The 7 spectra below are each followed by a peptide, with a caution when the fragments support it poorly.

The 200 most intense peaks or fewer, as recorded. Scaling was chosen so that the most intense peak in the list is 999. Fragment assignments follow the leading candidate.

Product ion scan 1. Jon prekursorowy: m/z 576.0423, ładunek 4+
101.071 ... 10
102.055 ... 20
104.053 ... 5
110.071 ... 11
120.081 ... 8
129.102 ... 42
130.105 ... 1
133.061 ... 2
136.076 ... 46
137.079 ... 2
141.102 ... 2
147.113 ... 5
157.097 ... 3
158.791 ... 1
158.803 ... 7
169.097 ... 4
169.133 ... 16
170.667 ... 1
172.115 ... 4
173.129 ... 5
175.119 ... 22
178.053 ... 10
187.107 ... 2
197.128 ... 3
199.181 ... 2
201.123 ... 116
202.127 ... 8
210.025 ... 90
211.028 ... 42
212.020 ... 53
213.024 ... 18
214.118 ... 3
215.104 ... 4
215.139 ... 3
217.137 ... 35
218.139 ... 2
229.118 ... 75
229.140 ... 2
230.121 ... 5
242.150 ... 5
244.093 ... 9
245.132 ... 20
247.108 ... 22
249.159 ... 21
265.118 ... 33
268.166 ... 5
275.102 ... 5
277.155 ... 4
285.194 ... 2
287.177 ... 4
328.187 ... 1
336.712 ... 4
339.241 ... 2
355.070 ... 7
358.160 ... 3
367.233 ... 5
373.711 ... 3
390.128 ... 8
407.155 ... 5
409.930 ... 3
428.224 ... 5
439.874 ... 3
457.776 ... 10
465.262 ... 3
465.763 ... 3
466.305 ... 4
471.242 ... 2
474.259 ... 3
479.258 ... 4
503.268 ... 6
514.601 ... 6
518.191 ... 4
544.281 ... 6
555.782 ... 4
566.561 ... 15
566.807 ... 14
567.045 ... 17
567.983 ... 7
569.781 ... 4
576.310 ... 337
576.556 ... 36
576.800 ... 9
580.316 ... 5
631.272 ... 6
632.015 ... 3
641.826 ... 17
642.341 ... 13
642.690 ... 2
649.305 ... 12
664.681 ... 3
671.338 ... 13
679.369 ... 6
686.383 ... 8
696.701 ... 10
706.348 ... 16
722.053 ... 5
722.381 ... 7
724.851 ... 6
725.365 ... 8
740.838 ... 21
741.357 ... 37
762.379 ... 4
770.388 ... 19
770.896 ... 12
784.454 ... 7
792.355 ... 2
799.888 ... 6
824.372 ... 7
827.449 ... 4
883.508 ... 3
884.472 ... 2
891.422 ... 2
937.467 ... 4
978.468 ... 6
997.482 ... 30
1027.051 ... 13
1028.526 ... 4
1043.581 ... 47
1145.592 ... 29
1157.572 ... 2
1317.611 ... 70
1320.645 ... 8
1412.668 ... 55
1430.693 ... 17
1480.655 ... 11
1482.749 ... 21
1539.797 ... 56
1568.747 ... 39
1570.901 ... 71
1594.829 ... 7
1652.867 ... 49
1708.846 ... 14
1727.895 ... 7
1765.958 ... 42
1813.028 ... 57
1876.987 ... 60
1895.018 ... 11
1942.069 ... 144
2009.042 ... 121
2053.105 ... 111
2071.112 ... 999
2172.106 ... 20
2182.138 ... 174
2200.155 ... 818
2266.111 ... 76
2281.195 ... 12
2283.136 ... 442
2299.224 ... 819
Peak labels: 175.12 y1, 287.18 y4²⁺, 465.26 y7²⁺, 1145.59 y9, 641.83 y10²⁺, 428.22 y10³⁺, 706.35 y11²⁺, 1539.80 y12, 770.39 y12²⁺, 1652.87 y13, 1765.96 y14, 632.02 y15³⁺, 474.26 y15⁴⁺, 2009.04 y16, 2172.11 y17, 1876.99 y15-NH3, 275.10 b2-H2O, 390.13 b3-H2O, 518.19 b4-H2O, 631.27 b5-H2O, 569.78 b9-H2O²⁺, 102.06 a1, 265.12 a2, 101.07 imm Q, 110.07 imm H, 136.08 imm Y, 137.08 imm Y+i, 465.76 y7²⁺+i, 770.90 y12²⁺+i
Possible identities:
* EYDQLLKEHSELQDRLER (good, 90%)
Mods: none; Error: +0.2 ppm; Matched intensity: 10%; Observed mass: 2300.140 Da

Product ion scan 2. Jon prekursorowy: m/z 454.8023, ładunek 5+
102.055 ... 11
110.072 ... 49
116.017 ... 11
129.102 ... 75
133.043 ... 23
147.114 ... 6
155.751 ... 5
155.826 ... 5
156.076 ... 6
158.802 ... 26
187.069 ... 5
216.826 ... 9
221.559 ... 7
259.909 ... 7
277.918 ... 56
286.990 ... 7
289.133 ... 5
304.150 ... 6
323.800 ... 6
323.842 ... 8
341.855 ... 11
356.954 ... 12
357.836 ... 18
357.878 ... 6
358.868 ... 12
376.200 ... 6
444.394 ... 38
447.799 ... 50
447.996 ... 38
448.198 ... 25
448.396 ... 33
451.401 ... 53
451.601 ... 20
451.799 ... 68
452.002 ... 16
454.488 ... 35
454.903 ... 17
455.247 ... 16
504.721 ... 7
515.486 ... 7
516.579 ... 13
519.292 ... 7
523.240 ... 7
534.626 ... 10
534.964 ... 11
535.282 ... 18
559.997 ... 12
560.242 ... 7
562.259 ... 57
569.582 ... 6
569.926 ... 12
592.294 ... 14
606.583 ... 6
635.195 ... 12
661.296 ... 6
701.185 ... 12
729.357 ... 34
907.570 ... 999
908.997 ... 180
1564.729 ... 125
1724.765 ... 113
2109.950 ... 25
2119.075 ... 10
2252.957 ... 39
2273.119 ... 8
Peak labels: 147.11 y1, 592.29 y5, 729.36 y6, 661.30 y11²⁺, 1564.73 y13, 1724.77 y14, 2109.95 y17, 289.13 b2, 560.24 b13³⁺, 129.10 y1-H2O, 504.72 y8-H2O²⁺, 133.04 a1, 451.40 prec-NH3⁵⁺, 102.06 imm E, 110.07 imm H, 451.60 prec-NH3⁵⁺+i
Possible identities:
* C[Carbamidomethyl]KEQC[Carbamidomethyl]SRPPTC[Carbamidomethyl]HHTSQEK (good, 90%)
Mods: carbamidomethylation on C1, carbamidomethylation on C5 and carbamidomethylation on C11; Error: -1.6 ppm; Matched intensity: 22%; Observed mass: 2268.975 Da

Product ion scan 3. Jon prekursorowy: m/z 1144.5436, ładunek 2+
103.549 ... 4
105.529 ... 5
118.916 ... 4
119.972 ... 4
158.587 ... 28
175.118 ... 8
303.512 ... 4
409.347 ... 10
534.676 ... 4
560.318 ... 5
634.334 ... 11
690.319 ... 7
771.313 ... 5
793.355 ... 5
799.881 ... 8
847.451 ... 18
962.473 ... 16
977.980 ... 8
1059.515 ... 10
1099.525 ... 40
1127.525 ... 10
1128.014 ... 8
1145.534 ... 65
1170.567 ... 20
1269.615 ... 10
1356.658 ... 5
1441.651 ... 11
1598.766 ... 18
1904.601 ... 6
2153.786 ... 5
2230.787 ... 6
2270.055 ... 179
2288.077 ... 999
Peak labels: 175.12 y1, 560.32 y5, 847.45 y7, 962.47 y8, 1099.53 y9, 1170.57 y10, 1356.66 y12, 1598.77 y14, 799.88 y14²⁺, 690.32 b6, 1441.65 b13, 2288.08 prec
Possible identities:
* GNYQNLNQSVAHDWTSGLQR (good, 90%)
Mods: none; Error: -0.2 ppm; Matched intensity: 75%; Observed mass: 2287.073 Da

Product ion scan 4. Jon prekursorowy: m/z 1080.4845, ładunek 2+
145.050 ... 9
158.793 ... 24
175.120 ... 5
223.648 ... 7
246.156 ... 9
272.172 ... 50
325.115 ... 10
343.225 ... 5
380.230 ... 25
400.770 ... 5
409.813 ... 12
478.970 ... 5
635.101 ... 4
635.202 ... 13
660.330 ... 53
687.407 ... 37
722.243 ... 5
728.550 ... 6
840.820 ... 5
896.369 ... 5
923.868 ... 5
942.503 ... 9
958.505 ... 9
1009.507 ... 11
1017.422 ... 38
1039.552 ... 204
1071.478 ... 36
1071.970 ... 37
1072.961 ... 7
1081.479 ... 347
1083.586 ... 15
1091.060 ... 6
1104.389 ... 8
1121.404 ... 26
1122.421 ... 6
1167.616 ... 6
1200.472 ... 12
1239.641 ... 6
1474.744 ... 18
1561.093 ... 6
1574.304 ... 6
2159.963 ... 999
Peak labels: 175.12 y1, 246.16 y2, 660.33 y6, 942.50 y9, 1039.55 y10, 1167.62 y11, 1121.40 b11, 1104.39 b11-NH3, 1200.47 b12-H2O, 1071.48 prec-H2O²⁺, 2159.96 prec, 380.23 PPGK internal
Possible identities:
* C[Carbamidomethyl]NTGSEGSEAQPPGKPSTEAR (tentative, 60%)
Observed mass: 2158.954 Da

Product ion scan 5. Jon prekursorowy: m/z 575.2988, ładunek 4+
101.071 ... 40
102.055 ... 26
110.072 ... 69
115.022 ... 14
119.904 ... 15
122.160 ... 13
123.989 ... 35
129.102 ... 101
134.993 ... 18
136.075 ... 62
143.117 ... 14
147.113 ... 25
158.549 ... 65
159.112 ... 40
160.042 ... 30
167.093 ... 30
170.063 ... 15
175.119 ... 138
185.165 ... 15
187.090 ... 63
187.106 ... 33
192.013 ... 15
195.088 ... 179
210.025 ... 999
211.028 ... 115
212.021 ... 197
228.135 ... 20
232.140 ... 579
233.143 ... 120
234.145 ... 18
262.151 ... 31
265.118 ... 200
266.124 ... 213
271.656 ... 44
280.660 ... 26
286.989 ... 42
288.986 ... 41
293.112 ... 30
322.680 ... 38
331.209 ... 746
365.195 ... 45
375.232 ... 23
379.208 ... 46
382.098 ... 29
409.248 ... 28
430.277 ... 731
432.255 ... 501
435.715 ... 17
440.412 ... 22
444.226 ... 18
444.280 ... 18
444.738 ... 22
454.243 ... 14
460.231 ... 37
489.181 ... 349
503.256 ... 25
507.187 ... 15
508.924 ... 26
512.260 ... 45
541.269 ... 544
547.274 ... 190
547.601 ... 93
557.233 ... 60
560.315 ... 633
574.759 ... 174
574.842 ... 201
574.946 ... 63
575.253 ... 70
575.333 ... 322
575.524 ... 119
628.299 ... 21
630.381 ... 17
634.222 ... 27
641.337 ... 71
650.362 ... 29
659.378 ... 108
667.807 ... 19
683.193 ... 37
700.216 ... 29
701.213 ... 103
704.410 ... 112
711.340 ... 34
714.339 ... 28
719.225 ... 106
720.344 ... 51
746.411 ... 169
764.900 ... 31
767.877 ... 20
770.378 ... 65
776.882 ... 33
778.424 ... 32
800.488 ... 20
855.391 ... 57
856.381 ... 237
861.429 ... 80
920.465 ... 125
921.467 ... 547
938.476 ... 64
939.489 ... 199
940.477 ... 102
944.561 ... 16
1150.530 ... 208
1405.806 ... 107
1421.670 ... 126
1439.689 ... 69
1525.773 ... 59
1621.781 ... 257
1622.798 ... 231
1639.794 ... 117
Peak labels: 175.12 y1, 262.15 y2, 375.23 y3, 432.26 y4, 560.32 y5, 280.66 y5²⁺, 659.38 y6, 746.41 y7, 764.90 y15²⁺, 195.09 b2, 266.12 b3, 379.21 b4, 641.34 b6, 770.38 b7, 628.30 b12²⁺, 1439.69 b14, 720.34 b14²⁺, 776.88 b15²⁺, 1639.79 b16, 547.27 b16³⁺, 271.66 y5-H2O²⁺, 365.20 y7-NH3²⁺, 1421.67 b14-H2O, 711.34 b14-H2O²⁺, 767.88 b15-H2O²⁺, 1621.78 b16-H2O, 167.09 a2, 101.07 imm Q, 102.06 imm E, 110.07 imm H, 136.08 imm Y, 1622.80 b16-H2O+i
Possible identities:
* GHALYVEPHGHGPSLSVQGLSR (firm, 99%)
Mods: none; Error: -0.2 ppm; Matched intensity: 29%; Observed mass: 2297.166 Da

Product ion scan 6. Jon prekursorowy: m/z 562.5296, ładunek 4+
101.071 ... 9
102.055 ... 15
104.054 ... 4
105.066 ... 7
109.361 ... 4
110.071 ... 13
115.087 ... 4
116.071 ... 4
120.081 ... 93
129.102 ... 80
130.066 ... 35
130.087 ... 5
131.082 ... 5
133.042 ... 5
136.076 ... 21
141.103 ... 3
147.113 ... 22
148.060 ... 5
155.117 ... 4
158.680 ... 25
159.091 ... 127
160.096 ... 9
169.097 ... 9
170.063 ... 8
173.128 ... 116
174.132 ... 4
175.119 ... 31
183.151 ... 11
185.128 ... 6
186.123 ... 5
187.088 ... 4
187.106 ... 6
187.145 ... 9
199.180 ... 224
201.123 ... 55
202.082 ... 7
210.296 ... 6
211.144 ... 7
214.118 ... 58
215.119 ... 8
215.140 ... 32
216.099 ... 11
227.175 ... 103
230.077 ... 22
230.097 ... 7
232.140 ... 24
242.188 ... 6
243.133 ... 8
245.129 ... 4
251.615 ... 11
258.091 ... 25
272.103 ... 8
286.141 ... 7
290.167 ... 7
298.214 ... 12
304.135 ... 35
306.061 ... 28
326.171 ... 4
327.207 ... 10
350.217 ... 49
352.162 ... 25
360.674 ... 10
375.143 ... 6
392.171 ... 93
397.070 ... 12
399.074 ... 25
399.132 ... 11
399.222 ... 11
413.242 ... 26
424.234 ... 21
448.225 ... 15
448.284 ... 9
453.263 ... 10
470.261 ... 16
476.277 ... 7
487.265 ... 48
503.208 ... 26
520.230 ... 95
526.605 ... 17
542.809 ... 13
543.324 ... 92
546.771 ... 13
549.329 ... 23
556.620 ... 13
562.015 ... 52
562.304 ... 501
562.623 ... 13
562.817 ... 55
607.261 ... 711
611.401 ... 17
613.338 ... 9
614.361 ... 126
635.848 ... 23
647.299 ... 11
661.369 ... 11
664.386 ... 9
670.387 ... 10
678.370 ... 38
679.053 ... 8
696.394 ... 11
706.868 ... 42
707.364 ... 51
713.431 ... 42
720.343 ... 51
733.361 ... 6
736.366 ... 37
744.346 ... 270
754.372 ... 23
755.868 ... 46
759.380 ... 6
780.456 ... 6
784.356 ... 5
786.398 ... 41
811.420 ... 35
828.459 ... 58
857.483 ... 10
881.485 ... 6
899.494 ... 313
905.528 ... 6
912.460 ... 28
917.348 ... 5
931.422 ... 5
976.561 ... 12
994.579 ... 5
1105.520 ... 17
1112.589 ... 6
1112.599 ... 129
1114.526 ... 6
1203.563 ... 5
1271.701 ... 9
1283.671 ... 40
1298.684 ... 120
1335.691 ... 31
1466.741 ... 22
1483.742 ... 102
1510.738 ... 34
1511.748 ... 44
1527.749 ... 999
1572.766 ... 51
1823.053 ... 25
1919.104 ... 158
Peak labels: 175.12 y1, 232.14 y2, 392.17 y3, 520.23 y4, 607.26 y5, 304.14 y5²⁺, 720.34 y6, 360.67 y6²⁺, 214.12 b2, 327.21 b3, 611.40 b5, 290.17 b7³⁺, 1112.60 b9, 1298.68 b10, 706.87 b11²⁺, 1527.75 b12, 375.14 y3-NH3, 503.21 y4-NH3, 352.16 y6-NH3²⁺, 1510.74 b12-NH3, 755.87 b12-NH3²⁺, 186.12 a2, 173.13 IS-CO internal, 201.12 IS internal, 202.08 ND-CO internal, 216.10 SQ internal, 230.08 ND internal, 230.10 PC[Carbamidomethyl]-CO internal, 242.19 LK internal, 245.13 PF internal, 258.09 PC[Carbamidomethyl] internal, 101.07 imm Q, 120.08 imm F, 133.04 imm C(cam), 159.09 imm W, 160.10 imm W+i, 174.13 IS-CO internal+i, 707.36 b11²⁺+i, 1511.75 b12-NH3+i
Possible identities:
* VNLKRPC[Carbamidomethyl]PFWNDISQC[Carbamidomethyl]GR (firm, 99%)
Mods: carbamidomethylation on C7 and carbamidomethylation on C16; Error: +2.5 ppm; Matched intensity: 48%; Observed mass: 2246.089 Da

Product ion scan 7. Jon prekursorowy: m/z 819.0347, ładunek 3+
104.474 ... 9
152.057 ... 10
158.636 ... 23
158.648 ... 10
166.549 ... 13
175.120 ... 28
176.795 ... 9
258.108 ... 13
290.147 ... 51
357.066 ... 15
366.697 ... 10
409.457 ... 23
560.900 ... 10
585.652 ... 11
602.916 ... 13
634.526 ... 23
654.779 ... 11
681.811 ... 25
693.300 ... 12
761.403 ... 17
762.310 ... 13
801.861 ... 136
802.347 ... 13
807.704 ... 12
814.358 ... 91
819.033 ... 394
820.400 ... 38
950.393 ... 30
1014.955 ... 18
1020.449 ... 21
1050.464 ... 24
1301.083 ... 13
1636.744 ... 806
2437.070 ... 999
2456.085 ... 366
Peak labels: 175.12 y1, 290.15 y2, 1020.45 y9, 950.39 y17²⁺, 258.11 b2, 819.03 prec³⁺
Possible identities:
* QEVAKDVTSETSC[Carbamidomethyl]PTKDSSDDR (tentative, 60%)
Observed mass: 2454.082 Da

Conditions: Source organism: Homo sapiens. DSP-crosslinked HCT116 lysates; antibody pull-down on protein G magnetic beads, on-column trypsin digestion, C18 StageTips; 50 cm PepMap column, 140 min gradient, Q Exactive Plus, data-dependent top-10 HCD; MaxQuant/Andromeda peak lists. The digest was prepared with trypsin. Analysis was carried out on Q Exactive Plus. Fragments with a clear isotope pattern were recalculated as singly charged ions.